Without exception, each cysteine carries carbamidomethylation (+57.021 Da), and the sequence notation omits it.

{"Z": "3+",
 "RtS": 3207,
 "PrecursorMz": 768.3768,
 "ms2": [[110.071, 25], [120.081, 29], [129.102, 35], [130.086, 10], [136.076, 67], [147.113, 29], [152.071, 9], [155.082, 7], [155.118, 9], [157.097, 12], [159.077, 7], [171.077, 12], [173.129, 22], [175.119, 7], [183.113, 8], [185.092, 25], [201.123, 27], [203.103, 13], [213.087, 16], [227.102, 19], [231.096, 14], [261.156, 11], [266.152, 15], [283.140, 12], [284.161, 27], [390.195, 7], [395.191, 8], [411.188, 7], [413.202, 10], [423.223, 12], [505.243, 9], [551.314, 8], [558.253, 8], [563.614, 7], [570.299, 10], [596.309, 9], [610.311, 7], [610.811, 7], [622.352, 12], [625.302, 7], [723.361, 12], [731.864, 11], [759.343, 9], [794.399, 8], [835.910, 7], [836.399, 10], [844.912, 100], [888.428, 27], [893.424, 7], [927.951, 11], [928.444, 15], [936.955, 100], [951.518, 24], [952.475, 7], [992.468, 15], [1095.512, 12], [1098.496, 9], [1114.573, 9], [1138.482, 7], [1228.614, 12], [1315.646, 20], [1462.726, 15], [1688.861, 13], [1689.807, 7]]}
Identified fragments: 147.11 [y1]; 423.22 [y3]; 551.31 [y4]; 622.35 [y5]; 951.52 [y8]; 1114.57 [y9]; 1228.61 [y10]; 1315.65 [y11]; 1462.73 [y12]; 731.86 [y12^2]; 844.91 [y14^2]; 888.43 [y15^2]; 936.96 [y16^2]; 1095.51 [y19^2]; 201.12 [b2]; 129.10 [y1-H2O]; 130.09 [y1-NH3]; 723.36 [y12-NH3^2]; 835.91 [y14-H2O^2]; 836.40 [y14-NH3^2]; 927.95 [y16-H2O^2]; 928.44 [y16-NH3^2]; 992.47 [y17-H2O^2]; 183.11 [b2-H2O]; 284.16 [b3-H2O]; 413.20 [b4-H2O]; 173.13 [a2]; 157.10 [int PS-CO]; 185.09 [int PS]; 203.10 [int TE-CO]; 213.09 [int TE-H2O]; 227.10 [int EP]; 231.10 [int TE]; 411.19 [int EPSP]; 558.25 [int PSPEF]; 120.08 [imm F]; 136.08 [imm Y]
Top candidate: LSTEPSPEFSNYSEIAKFEK
Probability correct: 0.99
Next best: none in contention
Elemental formula: C104H155N23O36
Monoisotopic mass: 2302.1005 Da
Explained intensity: 76%
Bond coverage: 14 of 19
From protein: Reticulon-4 (Rtn4, Q99P72)
Location: 685-704
Protein's organism: Mus musculus
Measured neutral mass: 2302.109 Da
Order not fixed by the main ion series: T3-E4, P7-E8, S13-I15, F18-E19

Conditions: The study's record names Homo sapiens and Mus musculus. Conditions of this sample: strain: C57BL/6; material: cerebellum; genotype: wild type; extract: whole tissue lysate (8 M urea); method: Orbitrap Exploris 480. Protease used: trypsin. Precursors were fragmented using HCD.